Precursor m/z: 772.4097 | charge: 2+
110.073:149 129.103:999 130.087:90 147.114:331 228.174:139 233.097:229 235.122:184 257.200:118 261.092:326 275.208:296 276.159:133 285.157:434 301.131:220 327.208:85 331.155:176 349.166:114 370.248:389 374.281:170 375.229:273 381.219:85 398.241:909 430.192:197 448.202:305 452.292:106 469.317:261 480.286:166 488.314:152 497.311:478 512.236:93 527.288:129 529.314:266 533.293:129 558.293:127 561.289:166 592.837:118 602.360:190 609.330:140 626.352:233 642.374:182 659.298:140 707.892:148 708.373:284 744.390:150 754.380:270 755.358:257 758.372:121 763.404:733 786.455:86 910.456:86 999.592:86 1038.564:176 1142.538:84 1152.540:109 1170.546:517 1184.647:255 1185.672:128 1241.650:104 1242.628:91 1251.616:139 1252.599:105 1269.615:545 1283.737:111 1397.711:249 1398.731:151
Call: EMVGQGRPWEVKK, very strong
Molecular formula: C68H110N20O19S | Mass error: +4.6 ppm | Backbone bonds with an ion: 8 of 12 | Protein: NADH-quinone oxidoreductase subunit G 2 (DEACI_0614, A0A8S0VWC8) | Location: 211-223 | Species: Acididesulfobacillus acetoxydans | Neutral mass: 1542.805 Da | Order not shown by the fragments: G4-Q5, G6-R7, P8-E10
Labelled peaks: [(129.103, "y(1)-H2O+"), (130.087, "y(1)-NH3+"), (147.114, "y(1)+"), (233.097, "a(2)+"), (257.200, "y(2)-H2O+"), (261.092, "b(2)+"), (275.208, "y(2)+"), (285.157, "int. VGQ"), (374.281, "y(3)+"), (592.837, "y(10)++"), (642.374, "y(11)++"), (707.892, "y(12)++"), (758.372, "b(7)+"), (763.404, "p-H2O++"), (786.455, "y(6)+"), (999.592, "y(8)+"), (1152.540, "b(10)-H2O+"), (1170.546, "b(10)+"), (1184.647, "y(10)+"), (1251.616, "b(11)-H2O+"), (1252.599, "b(11)-NH3+"), (1269.615, "b(11)+"), (1283.737, "y(11)+"), (1397.711, "b(12)+")]

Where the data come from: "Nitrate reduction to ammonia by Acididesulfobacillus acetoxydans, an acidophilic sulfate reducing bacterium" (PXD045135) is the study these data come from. The sample under study is from Acididesulfobacillus acetoxydans. Protease: trypsin. MS2 spectra: HCD, acquired on Orbitrap Exploris 480.